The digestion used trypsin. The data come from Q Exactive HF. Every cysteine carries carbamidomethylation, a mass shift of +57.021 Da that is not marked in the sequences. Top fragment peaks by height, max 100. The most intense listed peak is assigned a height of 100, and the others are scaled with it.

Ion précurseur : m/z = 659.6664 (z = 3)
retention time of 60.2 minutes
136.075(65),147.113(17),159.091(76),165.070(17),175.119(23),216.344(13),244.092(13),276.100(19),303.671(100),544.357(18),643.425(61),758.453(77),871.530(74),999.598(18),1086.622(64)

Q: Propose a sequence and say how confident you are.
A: M[Oxidation]QTQEAWSQIDVQLKR (0.99)

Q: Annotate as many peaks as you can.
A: [(159.091, "Imm-W"), (175.119, "y1"), (276.100, "b2"), (544.357, "y4"), (643.425, "y5"), (758.453, "y6"), (871.530, "y7"), (999.598, "y8"), (1086.622, "y9")]

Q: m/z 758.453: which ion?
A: The peak at m/z 758.453 is assigned to y6, which represents the last 6 residues (DVQLKR), charge 1+.

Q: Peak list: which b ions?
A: b2.